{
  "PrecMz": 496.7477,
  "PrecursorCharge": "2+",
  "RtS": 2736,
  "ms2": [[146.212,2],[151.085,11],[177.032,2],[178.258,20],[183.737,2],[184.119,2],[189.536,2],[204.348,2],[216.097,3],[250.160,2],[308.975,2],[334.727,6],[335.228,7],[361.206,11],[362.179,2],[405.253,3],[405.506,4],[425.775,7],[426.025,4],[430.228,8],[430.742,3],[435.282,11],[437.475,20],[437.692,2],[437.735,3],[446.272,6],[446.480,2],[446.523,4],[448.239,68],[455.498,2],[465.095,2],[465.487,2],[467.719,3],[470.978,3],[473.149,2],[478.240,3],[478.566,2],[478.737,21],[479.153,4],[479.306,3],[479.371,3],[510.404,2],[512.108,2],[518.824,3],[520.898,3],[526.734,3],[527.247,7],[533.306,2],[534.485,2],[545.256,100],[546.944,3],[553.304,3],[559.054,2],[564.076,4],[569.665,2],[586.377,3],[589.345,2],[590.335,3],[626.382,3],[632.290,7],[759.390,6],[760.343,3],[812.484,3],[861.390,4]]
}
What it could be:
1. SQTDLSQTI (80%)
2. SQTDLSQIT (15%)
Precursor neutral mass: 991.481 Da
Peak annotations (first sequence): b5 at 545.26, y4 at 448.24, y3 at 361.21, y4-H2O at 430.23, b5-H2O at 527.25, b6 at 632.29, y7-H2O at 759.39, b8 at 861.39, b7 at 760.34, b2 at 216.10

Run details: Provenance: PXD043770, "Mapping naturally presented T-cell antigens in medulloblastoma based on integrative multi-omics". The sample material stems from Homo sapiens. Sample conditions: material: brain tumor tissue; clinical group: medulloblastoma; extract: HLA class I immunoprecipitation (W6/32). No protease digestion was performed before the peptides were measured. Instrument: Orbitrap Fusion Lumos (fragmentation by CID).